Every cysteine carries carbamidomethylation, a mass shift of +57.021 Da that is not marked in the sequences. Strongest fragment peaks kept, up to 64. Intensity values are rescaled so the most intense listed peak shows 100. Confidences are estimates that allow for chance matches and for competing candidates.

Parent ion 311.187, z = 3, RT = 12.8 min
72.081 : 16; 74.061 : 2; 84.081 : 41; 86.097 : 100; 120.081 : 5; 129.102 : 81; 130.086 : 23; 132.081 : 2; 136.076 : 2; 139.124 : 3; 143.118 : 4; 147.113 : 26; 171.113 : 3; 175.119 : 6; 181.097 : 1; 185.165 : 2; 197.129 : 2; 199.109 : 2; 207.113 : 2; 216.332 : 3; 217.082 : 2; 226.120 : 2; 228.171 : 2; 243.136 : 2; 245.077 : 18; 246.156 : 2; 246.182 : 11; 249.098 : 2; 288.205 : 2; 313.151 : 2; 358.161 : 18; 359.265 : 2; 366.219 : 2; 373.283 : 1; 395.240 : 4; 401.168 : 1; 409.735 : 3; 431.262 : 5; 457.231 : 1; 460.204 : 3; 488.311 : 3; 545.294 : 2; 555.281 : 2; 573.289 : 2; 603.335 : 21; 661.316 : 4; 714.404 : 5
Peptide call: LSKDELVK
Posterior probability: 0.99
Other candidates: nothing close
Modified residues: none
Theoretical neutral mass: 930.5386 Da
Bond coverage: 7 of 7
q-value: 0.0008
Protein: Collagen alpha-1(VI) chain (Col6a1, Q04857)
Species: Mus musculus
Observed mass: 930.539 Da
Residues whose order the peaks leave open: none
Fragment annotation:
y1 147.113
y1 2+ 74.061
y2 246.182
y3 359.265
y4 488.311
y5 603.335
y6 2+ 366.219
y7 2+ 409.735
b5 573.289
y1-H2O 129.102
y1-NH3 130.086
y2-H2O 228.171
y6-NH3 714.404
b5-H2O 555.281
a5 545.294
int(DE-CO) 217.082
int(EL) 243.136
int(DE) 245.077
int(DEL) 358.161
int(DELV) 457.231
int(SKDE) 460.204
Imm-V 72.081
Imm-K-NH3 84.081
Imm-L/I 86.097

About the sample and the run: Sample from Mus musculus. The study asks whether intra-articular senolytic treatment (UBX0101, a p53/MDM2 interaction inhibitor) changes oxidative post-translational modifications (advanced glycation and lipoxidation end products) and protein abundance in knee joint cartilage of young and aged mice with surgically induced osteoarthritis. Young (10 week) and aged (19 month) male mice received anterior cruciate ligament transection and then vehicle or UBX0101 injections, and cartilage proteins were analysed by label-free proteomics. Recorded for this sample: strain: C57BL/6; material: knee joint cartilage; health: osteoarthritis (anterior cruciate ligament transection). The digestion used trypsin. Spectra were acquired on Q Exactive HF.